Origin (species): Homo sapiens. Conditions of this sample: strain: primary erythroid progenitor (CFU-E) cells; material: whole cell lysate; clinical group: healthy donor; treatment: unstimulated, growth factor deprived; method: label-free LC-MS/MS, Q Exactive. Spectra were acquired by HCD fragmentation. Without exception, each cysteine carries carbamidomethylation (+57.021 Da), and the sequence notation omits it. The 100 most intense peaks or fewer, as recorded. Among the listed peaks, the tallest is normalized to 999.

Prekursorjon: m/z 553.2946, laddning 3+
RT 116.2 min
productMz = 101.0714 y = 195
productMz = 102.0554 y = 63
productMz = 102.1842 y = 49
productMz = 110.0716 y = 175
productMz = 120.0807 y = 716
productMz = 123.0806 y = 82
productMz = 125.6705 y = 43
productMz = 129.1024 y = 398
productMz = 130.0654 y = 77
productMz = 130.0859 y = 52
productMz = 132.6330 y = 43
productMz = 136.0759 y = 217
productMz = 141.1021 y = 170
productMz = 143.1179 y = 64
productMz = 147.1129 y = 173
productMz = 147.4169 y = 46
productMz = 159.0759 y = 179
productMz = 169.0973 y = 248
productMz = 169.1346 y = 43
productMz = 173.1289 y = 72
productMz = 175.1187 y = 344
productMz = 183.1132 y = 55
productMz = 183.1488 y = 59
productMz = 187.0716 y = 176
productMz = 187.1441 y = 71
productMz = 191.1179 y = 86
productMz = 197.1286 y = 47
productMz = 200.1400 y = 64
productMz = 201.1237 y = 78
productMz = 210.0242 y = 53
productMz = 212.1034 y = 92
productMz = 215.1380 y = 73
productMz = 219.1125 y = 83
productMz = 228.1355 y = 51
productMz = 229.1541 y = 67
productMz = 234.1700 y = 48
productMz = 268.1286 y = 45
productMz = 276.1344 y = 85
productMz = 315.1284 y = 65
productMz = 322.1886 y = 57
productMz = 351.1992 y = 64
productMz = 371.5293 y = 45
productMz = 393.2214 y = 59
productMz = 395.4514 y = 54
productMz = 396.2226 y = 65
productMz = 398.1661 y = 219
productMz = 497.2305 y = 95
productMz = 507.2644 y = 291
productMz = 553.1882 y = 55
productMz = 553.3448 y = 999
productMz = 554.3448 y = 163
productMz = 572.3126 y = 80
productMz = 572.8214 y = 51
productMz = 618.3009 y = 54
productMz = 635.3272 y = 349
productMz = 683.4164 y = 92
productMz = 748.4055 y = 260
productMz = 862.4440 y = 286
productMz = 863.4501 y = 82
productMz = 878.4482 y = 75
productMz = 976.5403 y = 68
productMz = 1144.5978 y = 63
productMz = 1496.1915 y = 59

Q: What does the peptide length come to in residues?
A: Number of residues: 15.

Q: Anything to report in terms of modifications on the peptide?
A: No, none to report.

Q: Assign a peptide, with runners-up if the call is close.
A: GEQTVPALNLQNAFR
Chance of being right: 99%
Other possibilities: none found

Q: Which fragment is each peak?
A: y1 = 175.12 | y2 = 322.19 | y3 = 393.22 | y4 = 507.26 | y5 = 635.33 | y6 = 748.41 | y7 = 862.44 | y10^2 = 572.31 | b2 = 187.07 | b3 = 315.13 | y5-NH3 = 618.30 | b4-H2O = 398.17 | b5-H2O = 497.23 | a2 = 159.08 | internal-PA-CO = 141.10 | internal-PA = 169.10 | internal-VP-CO = 169.13 | internal-TV-CO = 173.13 | internal-TV-H2O = 183.11 | internal-AF-CO = 191.12 | internal-VP = 197.13 | internal-TV = 201.12 | internal-AF = 219.11 | internal-PALN = 396.22 | Imm-Q = 101.07 | Imm-E = 102.06 | Imm-F = 120.08 | y7 isotope = 863.45

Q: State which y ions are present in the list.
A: y1, y2, y3, y4, y5, y6, y7 and y10.

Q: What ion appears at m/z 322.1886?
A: Peak at m/z 322.1886, assigned y2: the last 2 residues (FR), charge 1+.

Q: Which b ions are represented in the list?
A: b2 and b3.